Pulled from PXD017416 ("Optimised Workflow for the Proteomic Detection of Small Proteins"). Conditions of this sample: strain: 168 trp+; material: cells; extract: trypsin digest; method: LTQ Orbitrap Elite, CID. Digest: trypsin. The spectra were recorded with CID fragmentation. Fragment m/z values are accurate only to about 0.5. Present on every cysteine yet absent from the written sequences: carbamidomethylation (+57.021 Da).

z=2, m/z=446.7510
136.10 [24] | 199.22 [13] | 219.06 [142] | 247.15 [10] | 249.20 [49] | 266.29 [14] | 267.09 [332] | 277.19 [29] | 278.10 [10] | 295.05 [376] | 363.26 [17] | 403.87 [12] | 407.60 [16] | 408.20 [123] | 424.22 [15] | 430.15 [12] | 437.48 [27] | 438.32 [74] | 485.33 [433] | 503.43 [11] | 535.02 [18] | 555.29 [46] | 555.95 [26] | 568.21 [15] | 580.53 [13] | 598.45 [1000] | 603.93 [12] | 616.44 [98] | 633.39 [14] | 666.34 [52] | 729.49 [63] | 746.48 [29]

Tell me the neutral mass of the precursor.
Result 891.487 Da; calc: (m/z − 1.00728) × 2.

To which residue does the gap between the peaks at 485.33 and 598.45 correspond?
Observed 113.12, residue mass 113.08, matched to leucine or isoleucine (L/I).

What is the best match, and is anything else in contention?
YMLPQLK [99%]

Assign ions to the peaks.
a2	267.09
b2-H2O	277.19
b2	295.05
b3	408.20
y4	485.33
y5	598.45
b5-NH3	616.44
b5	633.39
b6	746.48

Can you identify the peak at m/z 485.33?
That's y4 at m/z 485.33, in other words the last 4 residues (PQLK), charge 1+.

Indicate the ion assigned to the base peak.
The peak at m/z 598.45 is y5: the last 5 residues (LPQLK), charge 1+.

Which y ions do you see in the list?
y4 and y5.